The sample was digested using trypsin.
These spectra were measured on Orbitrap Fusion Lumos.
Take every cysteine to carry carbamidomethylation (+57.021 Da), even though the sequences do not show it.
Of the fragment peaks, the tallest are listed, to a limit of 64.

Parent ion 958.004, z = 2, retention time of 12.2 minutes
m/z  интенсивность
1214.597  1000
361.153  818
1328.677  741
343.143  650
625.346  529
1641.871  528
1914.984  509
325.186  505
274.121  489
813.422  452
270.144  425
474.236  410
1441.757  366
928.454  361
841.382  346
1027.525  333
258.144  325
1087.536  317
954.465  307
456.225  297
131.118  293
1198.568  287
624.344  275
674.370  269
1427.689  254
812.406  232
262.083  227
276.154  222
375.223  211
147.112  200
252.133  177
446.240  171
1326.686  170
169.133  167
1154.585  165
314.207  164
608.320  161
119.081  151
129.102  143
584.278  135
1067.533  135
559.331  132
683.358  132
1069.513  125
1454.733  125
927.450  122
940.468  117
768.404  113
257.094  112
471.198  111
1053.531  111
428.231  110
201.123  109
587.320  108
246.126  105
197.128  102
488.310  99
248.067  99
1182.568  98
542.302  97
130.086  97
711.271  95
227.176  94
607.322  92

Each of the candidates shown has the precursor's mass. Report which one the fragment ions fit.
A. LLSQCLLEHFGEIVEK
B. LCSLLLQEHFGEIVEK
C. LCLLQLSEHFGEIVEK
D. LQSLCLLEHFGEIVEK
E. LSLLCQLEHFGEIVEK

LCSLLLQEHFGEIVEK, labeled B. Per candidate, the matched b and y ions number 9 for A, 14 for B, 9 for C, 7 for D and 11 for E.

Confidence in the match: confident, 99%
Peak assignments: y1 (147.112) | y2 (276.154) | y3 (375.223) | y4 (488.310) | y6 (674.370) | y9 (1087.536) | y11 (1328.677) | y12 (1441.757) | y14 (1641.871) | b2 (274.121) | b3 (361.153) | b4 (474.236) | b5 (587.320) | b12 (1427.689) | y1-H2O (129.102) | y1-NH3 (130.086) | y2-H2O (258.144) | y10-NH3 (1198.568) | b3-H2O (343.143) | b4-H2O (456.225) | b8-NH3 (940.468) | a2 (246.126) | a4 (446.240) | p (1914.984) | internal SL (201.123) | internal LL (227.176) | internal CS (248.067) | internal SLL (314.207) | internal EHFG (471.198)